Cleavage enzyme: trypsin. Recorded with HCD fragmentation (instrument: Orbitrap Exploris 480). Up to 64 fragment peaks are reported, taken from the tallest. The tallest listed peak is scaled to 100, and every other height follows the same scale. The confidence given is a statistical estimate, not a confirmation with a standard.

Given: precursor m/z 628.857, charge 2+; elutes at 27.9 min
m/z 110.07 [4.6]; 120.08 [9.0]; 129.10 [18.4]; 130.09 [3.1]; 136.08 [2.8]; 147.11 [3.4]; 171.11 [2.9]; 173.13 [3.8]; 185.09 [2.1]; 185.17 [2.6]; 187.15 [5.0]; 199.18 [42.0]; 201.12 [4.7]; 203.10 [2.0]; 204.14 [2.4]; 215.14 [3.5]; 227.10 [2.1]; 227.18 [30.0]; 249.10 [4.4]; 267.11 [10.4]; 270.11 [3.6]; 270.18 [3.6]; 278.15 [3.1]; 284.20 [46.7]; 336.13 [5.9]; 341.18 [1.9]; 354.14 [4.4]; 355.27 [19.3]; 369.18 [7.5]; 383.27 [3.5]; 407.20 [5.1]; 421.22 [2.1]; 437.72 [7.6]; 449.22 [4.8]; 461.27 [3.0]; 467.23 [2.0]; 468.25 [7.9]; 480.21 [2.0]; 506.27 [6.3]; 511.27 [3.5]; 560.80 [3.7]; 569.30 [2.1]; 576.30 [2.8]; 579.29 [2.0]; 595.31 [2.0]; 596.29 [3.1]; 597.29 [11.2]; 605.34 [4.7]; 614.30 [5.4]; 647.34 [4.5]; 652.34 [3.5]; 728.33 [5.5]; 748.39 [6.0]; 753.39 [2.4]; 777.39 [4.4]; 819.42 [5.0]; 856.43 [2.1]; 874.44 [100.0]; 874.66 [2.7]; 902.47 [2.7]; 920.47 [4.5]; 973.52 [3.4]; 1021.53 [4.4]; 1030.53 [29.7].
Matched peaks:
129.10: y1-H2O
130.09: y1-NH3
147.11: y1
171.11: internal-IG
199.18: a2
227.18: b2
270.11: internal-PGD
270.18: internal-IGV
278.15: y2
284.20: b3
355.27: a4
369.18: internal-VPGD
383.27: b4
407.20: y3
437.72: y8++
468.25: internal-PGDVV
506.27: y4
597.29: internal-PGDVVE
605.34: y5
777.39: y7
856.43: y8-H2O
874.44: y8
973.52: y9
1030.53: y10
ID: IIGVPGDVVEMK (very high)
Modifications: none; Calculated mass: 1255.6846 Da; Intensity explained: 71%; Backbone bonds with an ion: 9 of 11; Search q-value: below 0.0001